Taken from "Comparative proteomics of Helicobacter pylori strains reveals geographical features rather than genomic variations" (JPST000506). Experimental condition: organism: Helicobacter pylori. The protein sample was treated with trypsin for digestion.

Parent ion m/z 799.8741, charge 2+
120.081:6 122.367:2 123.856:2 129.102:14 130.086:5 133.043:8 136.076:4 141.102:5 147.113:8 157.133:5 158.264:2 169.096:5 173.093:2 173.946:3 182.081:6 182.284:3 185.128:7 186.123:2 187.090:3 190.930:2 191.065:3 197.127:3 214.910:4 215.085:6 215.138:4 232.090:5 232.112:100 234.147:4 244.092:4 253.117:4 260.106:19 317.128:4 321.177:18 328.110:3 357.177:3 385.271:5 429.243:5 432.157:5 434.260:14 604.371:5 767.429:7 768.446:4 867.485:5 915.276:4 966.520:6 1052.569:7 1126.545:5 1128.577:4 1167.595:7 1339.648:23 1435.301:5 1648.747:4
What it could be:
#1 C[Carbamidomethyl]VGDDGEVYGIISSK (0.99)
Error: +2.7 ppm
Explained intensity: 64%
Species: Helicobacter pylori
Order taken from the database: C1-V2, G6-V8, G10-I11
Marked peaks: 129.102 [y1-18] | 130.086 [y1-17] | 133.043 [a1] | 136.076 [Y immonium] | 147.113 [y1] | 232.112 [a2] | 234.147 [y2] | 260.106 [b2] | 317.128 [b3] | 321.177 [y3] | 432.157 [b4] | 434.260 [y4] | 604.371 [y6] | 767.429 [y7] | 1052.569 [y10] | 1167.595 [y11] | 1339.648 [y13]